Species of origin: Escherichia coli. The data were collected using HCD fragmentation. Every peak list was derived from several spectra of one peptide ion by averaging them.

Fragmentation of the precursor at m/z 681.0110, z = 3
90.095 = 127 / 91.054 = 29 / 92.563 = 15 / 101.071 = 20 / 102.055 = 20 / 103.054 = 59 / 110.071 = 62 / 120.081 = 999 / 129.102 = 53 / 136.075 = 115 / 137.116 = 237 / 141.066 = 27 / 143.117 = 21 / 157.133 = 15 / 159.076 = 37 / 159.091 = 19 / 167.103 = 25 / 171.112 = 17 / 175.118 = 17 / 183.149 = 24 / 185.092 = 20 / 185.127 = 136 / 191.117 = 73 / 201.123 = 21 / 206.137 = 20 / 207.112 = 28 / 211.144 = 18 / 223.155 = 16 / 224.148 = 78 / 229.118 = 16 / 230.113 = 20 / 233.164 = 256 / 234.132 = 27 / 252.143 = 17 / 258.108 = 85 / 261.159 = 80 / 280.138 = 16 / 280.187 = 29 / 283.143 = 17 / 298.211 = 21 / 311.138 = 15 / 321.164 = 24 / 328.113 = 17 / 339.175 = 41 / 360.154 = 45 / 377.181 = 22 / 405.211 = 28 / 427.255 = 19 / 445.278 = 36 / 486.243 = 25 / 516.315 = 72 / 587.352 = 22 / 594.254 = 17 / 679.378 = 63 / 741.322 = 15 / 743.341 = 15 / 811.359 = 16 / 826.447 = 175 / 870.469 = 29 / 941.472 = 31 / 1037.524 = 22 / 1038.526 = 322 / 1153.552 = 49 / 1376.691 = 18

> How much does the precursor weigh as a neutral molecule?
Take the m/z, subtract 1.00728, multiply what remains by 3, and you get 2040.011 Da.

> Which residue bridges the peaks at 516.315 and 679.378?
Observed difference: 163.063. Matching residue: tyrosine (Y). Residue mass: 163.063.

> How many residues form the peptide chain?
The peptide has 17 residues.

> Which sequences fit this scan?
LFADAFSK[+8.0142]DPDFYAFIR[+10.0083]
Confidence: 99%
Lower-ranked matches: none

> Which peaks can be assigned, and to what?
120.081 (Imm-F), 1038.526 (y8), 233.164 (a2), 826.447 (y6), 185.127 (y1), 136.075 (Imm-Y), 258.108 (internal ADA), 261.159 (b2), 224.148 (internal SK[+8.0142]), 516.315 (y4), 679.378 (y5), 1153.552 (y9), 360.154 (internal PDF), 339.175 (internal SK[+8.0142]D), 445.278 (y3), 941.472 (y7), 405.211 (y6-NH3 2+), 486.243 (internal FSK[+8.0142]D), 321.164 (internal SK[+8.0142]D-H2O), 298.211 (y2), 206.137 (internal SK[+8.0142]-H2O), 1376.691 (y11), 594.254 (internal PDFYA), 252.143 (internal K[+8.0142]D), 283.143 (internal FY-CO), 328.113 (internal DPD), 311.138 (internal FY), 741.322 (internal PDFYAF)

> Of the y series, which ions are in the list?
y1, y2, y3, y4, y5, y6, y7, y8, y9 and y11.